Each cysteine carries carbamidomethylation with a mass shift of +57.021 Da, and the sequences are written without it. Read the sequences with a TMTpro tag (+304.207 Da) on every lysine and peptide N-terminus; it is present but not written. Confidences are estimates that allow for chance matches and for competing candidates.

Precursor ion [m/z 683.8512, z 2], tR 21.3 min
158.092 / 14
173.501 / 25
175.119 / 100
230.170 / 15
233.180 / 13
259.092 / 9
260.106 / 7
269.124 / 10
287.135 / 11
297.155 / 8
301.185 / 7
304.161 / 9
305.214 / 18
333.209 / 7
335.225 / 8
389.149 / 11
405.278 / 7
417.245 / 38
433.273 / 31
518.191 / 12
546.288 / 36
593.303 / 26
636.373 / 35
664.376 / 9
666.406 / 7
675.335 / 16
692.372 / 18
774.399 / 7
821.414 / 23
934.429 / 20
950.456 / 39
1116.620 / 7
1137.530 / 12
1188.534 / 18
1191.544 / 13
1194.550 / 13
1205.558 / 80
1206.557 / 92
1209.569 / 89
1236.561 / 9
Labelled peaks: y1 (175.119) | y2 (304.161) | y3 (417.245) | y4 (546.288) | y5 (675.335) | y6 (774.399) | y7 (934.429) | b1 (433.273) | b2 (593.303) | b3 (692.372) | b4 (821.414) | b5 (950.456) | y1-NH3 (158.092) | y2-NH3 (287.135) | a1 (405.278) | a3 (664.376) | internal EE (259.092) | internal CV (260.106) | internal CVE (389.149) | internal CVEE (518.191) | tag ion (305.214)
Putative IDs:
1. QCVEEIER 99%
Theoretical neutral mass: 1365.6883 Da | Precursor mass error: -0.3 ppm | Explained intensity: 50% | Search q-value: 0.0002 | From protein: Breakpoint cluster region protein (Bcr, F1LXF1) | Location: 1072-1079 | Protein's organism: Rattus norvegicus | Precursor neutral mass: 1365.688 Da | Residues the ladder does not order: none

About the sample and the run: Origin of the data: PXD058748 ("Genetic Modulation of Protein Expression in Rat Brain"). Origin (species): Rattus norvegicus. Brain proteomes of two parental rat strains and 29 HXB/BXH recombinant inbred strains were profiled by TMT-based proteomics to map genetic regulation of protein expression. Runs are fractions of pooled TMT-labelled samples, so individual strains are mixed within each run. Enzyme used for proteolysis: trypsin. Instrument: Orbitrap Fusion, HCD.